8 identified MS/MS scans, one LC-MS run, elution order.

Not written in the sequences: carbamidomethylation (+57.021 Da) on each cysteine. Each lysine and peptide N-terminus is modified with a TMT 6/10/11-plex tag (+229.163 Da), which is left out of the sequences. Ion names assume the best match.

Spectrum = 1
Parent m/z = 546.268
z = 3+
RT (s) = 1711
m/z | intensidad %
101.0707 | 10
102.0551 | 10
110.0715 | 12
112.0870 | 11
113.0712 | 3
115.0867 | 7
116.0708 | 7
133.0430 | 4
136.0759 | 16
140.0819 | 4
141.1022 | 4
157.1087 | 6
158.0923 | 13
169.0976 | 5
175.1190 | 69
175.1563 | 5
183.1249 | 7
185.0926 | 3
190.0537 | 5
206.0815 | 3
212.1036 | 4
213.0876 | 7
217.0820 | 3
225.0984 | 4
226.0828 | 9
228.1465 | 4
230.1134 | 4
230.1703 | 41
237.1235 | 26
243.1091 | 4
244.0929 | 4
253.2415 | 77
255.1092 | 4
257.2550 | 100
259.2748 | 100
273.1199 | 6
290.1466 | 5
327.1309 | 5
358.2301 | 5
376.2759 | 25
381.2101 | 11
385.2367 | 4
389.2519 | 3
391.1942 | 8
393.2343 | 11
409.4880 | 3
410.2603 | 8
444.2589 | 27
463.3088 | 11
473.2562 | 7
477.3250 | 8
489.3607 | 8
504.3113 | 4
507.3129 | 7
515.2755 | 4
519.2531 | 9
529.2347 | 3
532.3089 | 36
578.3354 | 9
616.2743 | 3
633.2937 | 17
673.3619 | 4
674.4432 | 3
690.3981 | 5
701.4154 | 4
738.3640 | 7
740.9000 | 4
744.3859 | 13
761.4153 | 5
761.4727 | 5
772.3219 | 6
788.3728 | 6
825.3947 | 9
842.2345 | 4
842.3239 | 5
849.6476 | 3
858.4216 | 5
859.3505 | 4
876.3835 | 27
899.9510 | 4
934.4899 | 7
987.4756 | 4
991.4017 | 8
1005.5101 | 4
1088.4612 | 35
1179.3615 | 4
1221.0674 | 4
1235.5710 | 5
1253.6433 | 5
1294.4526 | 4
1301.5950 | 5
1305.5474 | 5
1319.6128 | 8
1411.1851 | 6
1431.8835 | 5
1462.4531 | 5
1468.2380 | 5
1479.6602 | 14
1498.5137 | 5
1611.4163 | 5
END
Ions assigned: 175.1190 y1 +R; 290.1466 y2 +D; 391.1942 y3 +T; 519.2531 y4 +Q; 633.2937 y5 +N; 876.3835 y7 +NE; 991.4017 y8 +D; 1088.4612 y9 +P; 393.2343 b1 +Y; 761.4153 b4 +RPD; 381.2101 b4(2+); 157.1087 y1-H2O; 158.0923 y1-NH3; 273.1199 y2-NH3; 616.2743 y5-NH3; 859.3505 y7-NH3; 532.3089 b2-NH3; 744.3859 b4-NH3; 987.4756 b6-NH3; 327.1309 internal-PDN; 101.0707 Imm-Q; 102.0551 Imm-E; 112.0870 Imm-R-NH3; 136.0759 Imm-Y; 230.1703 cleaved tag
Interpretation: YRPDNENQTDR
Est. probability: 0.99
Mods: only the fixed ones
Theoretical neutral mass: 1635.7804 Da
Intensity explained: 35%
Protein: SOWAHA-C winged helix-turn-helix domain-containing protein (MGAL_10B068090, A0A8B6E649)

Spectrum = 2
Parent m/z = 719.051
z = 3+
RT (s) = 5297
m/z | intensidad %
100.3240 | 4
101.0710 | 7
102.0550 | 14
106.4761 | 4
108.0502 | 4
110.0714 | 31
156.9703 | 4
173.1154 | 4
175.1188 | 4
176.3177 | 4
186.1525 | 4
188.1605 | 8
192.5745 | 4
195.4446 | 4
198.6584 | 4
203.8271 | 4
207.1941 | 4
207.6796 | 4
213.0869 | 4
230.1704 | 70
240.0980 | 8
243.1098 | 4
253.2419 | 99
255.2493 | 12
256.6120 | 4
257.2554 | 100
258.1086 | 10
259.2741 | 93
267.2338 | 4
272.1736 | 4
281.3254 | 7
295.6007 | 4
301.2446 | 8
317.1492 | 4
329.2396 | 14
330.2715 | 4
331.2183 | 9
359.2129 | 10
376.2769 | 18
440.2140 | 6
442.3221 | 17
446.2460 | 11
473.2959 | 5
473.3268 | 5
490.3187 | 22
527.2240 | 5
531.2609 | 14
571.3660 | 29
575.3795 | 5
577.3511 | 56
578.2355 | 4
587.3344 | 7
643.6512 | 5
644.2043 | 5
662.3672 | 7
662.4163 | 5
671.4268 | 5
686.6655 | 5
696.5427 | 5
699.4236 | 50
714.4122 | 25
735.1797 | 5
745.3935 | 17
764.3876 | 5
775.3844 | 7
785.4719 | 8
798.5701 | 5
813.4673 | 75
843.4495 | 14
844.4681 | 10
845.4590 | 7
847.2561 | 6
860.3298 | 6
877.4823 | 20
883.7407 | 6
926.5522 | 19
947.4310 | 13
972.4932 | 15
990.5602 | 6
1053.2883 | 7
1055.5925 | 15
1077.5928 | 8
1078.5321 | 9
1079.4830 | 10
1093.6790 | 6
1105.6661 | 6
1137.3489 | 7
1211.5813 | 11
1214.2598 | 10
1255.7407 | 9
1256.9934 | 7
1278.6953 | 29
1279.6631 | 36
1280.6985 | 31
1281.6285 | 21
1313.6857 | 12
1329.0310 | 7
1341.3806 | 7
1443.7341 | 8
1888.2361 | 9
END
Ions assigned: 376.2769 y1 +K; 490.3187 y2 +N; 577.3511 y3 +S; 714.4122 y4 +H; 843.4495 y5 +E; 972.4932 y6 +E; 329.2396 b1 +V; 442.3221 b2 +I; 571.3660 b3 +E; 699.4236 b4 +Q; 813.4673 b5 +N; 926.5522 b6 +I; 1055.5925 b7 +E; 473.2959 y2-NH3; 1211.5813 y8-H2O; 301.2446 a1; 671.4268 a4; 785.4719 a5; 101.0710 Imm-Q; 102.0550 Imm-E; 110.0714 Imm-H; 230.1704 cleaved tag
Interpretation: VIEQNIEQEEHSNK
Est. probability: 0.99
Mods: only the fixed ones
Theoretical neutral mass: 2154.1323 Da
Intensity explained: 37%
Protein: Syntaxin 1A (MGAL_10B004817, A0A8B6G7U4)

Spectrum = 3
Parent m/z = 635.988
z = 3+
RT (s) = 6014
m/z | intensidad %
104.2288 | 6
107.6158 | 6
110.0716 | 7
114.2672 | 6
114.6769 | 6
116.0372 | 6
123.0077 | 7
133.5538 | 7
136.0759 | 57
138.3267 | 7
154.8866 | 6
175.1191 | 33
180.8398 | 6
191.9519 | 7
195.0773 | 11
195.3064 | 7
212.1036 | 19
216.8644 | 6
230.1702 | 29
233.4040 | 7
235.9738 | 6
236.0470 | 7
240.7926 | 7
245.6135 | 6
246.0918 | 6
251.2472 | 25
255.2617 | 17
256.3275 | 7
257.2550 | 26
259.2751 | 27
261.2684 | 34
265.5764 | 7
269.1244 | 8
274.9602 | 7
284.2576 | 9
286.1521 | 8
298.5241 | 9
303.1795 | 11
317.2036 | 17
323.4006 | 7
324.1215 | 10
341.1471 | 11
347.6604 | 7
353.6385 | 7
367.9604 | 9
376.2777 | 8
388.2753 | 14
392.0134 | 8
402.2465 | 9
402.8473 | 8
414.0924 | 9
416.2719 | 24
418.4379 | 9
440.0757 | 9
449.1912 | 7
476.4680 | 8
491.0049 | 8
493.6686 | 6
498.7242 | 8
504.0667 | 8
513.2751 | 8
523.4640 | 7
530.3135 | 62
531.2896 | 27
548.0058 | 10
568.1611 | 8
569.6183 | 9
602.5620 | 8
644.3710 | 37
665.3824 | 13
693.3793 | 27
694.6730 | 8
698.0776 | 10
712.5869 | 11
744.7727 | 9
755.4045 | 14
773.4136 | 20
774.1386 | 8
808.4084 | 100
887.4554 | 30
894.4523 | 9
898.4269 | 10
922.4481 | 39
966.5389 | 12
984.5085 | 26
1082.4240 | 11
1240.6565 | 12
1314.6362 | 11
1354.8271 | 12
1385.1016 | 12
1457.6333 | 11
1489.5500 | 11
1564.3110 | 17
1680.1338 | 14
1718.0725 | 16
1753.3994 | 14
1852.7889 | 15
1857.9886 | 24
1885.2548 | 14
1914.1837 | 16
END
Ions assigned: 175.1191 y1 +R; 303.1795 y2 +Q; 402.2465 y3 +V; 531.2896 y4 +E; 644.3710 y5 +L; 773.4136 y6 +E; 887.4554 y7 +N; 984.5085 y8 +P; 317.2036 b1 +S; 416.2719 b2 +V; 530.3135 b3 +N; 693.3793 b4 +Y; 808.4084 b5 +D; 922.4481 b6 +N; 286.1521 y2-NH3; 513.2751 y4-H2O; 755.4045 y6-H2O; 388.2753 a2; 665.3824 a4; 894.4523 a6; 341.1471 internal-PNE; 136.0759 Imm-Y; 230.1702 cleaved tag
Interpretation: SVNYDNPNELEVQR
Est. probability: 0.99
Mods: only the fixed ones
Theoretical neutral mass: 1904.9431 Da
Intensity explained: 44%

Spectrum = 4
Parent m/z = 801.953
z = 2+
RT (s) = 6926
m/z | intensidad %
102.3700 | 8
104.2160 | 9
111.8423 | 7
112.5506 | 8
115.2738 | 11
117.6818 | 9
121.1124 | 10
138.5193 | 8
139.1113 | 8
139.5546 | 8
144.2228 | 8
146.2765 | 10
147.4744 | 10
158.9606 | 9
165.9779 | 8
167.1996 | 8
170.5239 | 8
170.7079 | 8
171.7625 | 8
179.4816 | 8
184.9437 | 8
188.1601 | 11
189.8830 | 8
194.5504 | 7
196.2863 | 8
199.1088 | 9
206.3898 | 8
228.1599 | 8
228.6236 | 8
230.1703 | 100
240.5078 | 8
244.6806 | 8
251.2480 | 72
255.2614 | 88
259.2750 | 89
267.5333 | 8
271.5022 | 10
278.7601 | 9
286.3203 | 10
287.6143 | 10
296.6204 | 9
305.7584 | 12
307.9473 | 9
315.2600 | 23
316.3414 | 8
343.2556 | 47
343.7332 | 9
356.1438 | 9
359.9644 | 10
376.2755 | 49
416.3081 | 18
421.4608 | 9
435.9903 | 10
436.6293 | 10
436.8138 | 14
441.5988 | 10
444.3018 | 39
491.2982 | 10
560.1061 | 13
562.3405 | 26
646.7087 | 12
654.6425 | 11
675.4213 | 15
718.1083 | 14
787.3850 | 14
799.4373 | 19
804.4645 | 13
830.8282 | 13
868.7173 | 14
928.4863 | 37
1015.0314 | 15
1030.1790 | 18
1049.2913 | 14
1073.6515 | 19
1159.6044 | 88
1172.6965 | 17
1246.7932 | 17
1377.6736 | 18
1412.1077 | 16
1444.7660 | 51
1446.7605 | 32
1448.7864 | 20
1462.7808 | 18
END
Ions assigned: 376.2755 y1 +K; 491.2982 y2 +D; 562.3405 y3 +A; 675.4213 y4 +I; 804.4645 y5 +E; 1159.6044 y8 +PEE; 343.2556 b1 +L; 444.3018 b2 +T; 799.4373 b5 +PEE; 928.4863 b6 +E; 315.2600 a1; 416.3081 a2; 356.1438 internal-PEE; 230.1703 cleaved tag
Interpretation: LTPEEEIADK
Est. probability: 0.99
Mods: only the fixed ones
Theoretical neutral mass: 1601.8918 Da
Intensity explained: 33%
Protein: Translation initiation factor 3 subunit J (MGAL_10B060697, A0A8B6BXP6)

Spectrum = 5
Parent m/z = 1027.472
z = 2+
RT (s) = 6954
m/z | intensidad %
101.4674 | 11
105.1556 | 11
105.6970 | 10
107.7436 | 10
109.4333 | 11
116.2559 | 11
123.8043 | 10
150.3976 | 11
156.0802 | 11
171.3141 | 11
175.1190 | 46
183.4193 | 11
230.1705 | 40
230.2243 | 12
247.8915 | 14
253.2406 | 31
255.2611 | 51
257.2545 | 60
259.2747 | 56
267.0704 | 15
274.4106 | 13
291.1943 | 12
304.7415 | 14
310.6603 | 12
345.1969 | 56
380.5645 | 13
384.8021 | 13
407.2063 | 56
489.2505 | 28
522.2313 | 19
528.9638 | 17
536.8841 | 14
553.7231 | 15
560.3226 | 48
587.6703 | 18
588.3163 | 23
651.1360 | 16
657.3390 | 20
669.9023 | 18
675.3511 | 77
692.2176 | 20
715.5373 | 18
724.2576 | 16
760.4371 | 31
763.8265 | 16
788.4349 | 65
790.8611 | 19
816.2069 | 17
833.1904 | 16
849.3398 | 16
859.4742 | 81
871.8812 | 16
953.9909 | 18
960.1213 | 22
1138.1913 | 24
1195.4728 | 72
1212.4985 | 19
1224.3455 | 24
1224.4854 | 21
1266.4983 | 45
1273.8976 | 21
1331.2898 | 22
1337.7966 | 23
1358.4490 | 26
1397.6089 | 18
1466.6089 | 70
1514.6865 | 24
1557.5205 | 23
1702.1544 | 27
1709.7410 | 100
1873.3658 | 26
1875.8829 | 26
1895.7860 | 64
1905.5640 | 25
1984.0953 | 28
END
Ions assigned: 175.1190 y1 +R; 407.2063 y3 +TM; 522.2313 y4 +D; 1195.4728 y10; 1266.4983 y11 +A; 1466.6089 y13 +SL; 1709.7410 y16 +SGV; 345.1969 b1 +D; 489.2505 b3 +SG; 588.3163 b4 +V; 675.3511 b5 +S; 788.4349 b6 +L; 859.4742 b7 +A; 657.3390 b5-H2O; 1514.6865 b13-H2O; 560.3226 a4; 760.4371 a6; 230.1705 cleaved tag
Interpretation: DSGVSLAPMSENDDTMR
Est. probability: 0.99
Mods: only the fixed ones
Theoretical neutral mass: 2052.9295 Da
Intensity explained: 44%
Protein: Plastin-3 (MGAL_10B016256, A0A8B6C763)

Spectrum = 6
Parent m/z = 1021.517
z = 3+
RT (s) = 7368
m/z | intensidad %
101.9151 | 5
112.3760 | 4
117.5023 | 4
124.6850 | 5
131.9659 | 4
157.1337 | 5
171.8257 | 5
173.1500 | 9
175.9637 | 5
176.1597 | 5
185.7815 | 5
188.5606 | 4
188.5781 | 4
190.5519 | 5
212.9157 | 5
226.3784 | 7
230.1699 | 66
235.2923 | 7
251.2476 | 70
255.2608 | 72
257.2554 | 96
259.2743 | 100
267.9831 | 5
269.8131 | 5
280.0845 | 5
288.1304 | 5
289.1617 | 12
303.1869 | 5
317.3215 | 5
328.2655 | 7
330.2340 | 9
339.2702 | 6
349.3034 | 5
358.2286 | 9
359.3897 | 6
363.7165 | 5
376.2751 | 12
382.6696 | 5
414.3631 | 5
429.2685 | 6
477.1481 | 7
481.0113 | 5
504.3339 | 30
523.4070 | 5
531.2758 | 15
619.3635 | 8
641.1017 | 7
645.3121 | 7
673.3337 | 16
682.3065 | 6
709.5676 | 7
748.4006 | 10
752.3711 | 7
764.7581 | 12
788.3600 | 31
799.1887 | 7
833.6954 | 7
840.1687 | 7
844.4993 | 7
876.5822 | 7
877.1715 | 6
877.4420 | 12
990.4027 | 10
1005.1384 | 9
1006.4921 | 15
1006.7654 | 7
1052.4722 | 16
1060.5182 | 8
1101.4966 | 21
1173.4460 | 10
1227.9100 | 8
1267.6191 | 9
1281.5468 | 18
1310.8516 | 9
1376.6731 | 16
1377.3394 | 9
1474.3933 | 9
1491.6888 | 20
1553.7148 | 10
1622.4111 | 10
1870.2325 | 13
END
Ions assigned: 376.2751 y1 +K; 504.3339 y2 +Q; 619.3635 y3 +D; 748.4006 y4 +E; 877.4420 y5 +E; 1006.4921 y6 +E; 1376.6731 y9 +QLE; 1491.6888 y10 +D; 358.2286 b1 +Q; 429.2685 b2 +A; 673.3337 b4 +ED; 788.3600 b5 +D; 1101.4966 b8 +NQA; 330.2340 a1; 230.1699 cleaved tag
Interpretation: QAEDDNQALKDQLEEEEDQK
Est. probability: 0.99
Mods: only the fixed ones
Theoretical neutral mass: 3061.5296 Da
Intensity explained: 26%
Protein: Myosin heavy chain (MGAL_10B062845, A0A8B6EPW8)

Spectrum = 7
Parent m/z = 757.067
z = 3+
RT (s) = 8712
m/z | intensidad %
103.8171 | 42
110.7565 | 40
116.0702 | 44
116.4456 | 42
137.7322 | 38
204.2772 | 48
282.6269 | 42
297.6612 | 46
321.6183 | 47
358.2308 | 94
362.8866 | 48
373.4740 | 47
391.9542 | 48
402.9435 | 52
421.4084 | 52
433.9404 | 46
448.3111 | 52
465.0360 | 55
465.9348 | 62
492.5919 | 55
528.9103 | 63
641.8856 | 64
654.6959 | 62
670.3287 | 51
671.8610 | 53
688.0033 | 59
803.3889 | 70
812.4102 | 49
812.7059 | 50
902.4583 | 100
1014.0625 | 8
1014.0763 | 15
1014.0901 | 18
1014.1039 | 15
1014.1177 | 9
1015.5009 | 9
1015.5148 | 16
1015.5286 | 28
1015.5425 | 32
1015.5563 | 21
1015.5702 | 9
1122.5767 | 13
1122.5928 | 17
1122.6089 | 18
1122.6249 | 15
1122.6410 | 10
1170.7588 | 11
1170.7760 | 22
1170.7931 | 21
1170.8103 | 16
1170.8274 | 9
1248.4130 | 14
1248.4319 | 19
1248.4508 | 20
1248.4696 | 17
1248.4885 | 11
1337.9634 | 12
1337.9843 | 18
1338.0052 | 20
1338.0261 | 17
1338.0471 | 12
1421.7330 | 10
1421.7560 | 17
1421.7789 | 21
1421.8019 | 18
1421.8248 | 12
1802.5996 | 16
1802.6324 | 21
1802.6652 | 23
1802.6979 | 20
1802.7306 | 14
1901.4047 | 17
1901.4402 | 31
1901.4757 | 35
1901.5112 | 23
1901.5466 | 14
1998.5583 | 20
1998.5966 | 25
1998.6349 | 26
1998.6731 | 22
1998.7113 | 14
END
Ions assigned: 803.3889 y6; 902.4583 y7 +V; 1015.5425 y8 +I; 358.2308 b1 +Q; 812.4102 b6
Interpretation: QPGNADTEVLIVEEQEIR
Est. probability: 0.90
Mods: only the fixed ones
Theoretical neutral mass: 2268.1800 Da
Intensity explained: 14%
Protein: Amine sulfotransferase (MGAL_10B017526, A0A8B6EVB8)

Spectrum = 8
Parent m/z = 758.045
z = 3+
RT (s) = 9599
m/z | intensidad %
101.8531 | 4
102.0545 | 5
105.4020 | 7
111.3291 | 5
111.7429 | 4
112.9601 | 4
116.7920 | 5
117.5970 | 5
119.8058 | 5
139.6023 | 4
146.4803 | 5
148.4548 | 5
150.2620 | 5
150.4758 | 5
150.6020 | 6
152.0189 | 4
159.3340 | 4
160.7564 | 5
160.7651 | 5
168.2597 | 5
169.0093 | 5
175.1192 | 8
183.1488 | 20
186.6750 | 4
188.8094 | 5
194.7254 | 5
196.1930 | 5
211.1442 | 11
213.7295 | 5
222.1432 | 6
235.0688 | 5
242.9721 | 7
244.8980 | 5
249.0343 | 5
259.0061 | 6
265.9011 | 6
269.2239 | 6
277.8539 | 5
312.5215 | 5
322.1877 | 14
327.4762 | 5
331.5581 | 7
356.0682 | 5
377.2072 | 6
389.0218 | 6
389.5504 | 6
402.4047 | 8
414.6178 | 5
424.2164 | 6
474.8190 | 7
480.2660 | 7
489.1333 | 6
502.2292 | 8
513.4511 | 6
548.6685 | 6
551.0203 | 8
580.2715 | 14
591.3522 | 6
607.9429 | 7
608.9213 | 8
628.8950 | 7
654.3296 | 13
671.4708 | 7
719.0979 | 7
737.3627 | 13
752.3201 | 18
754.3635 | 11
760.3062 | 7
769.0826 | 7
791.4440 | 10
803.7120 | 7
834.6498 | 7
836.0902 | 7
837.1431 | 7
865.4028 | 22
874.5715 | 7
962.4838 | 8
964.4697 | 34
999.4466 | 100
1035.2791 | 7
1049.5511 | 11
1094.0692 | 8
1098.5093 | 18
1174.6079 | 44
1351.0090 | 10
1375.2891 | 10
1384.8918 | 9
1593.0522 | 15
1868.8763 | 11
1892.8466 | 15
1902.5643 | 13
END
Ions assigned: 175.1192 y1 +R; 322.1877 y2 +F; 580.2715 y4 +EE; 752.3201 y6 +GD; 865.4028 y7 +I; 964.4697 y8 +V; 1174.6079 y10 +PI; 480.2660 b2 +YS; 654.3296 b4 +SS; 999.4466 b7 +TED; 1098.5093 b8 +V; 737.3627 b5-H2O; 102.0545 Imm-E
Interpretation: YSSSTEDVPIVIGDEEFR
Est. probability: 0.99
Mods: only the fixed ones
Theoretical neutral mass: 2271.1110 Da
Intensity explained: 37%
Protein: Multifunctional fusion protein (MGAL_10B087432, A0A8B6HF71)

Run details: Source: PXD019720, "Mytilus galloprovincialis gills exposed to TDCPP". Organism(s): Mytilus galloprovincialis. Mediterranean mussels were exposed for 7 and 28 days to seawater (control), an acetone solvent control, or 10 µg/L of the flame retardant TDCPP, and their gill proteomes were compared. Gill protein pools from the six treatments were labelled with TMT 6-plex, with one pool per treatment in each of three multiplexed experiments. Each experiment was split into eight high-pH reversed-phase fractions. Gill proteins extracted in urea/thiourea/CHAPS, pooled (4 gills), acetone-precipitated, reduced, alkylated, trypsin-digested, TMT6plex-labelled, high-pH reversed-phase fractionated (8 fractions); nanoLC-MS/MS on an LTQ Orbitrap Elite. Sample details: run type: fraction series; material: gills; mixed conditions: control, solvent control (acetone) and TDCPP 10 µg/L at 7 and 28 days; extract: high pH reversed-phase peptide fraction; fraction: fraction 1. Enzyme used for proteolysis: trypsin. Spectrometer: LTQ Orbitrap Elite.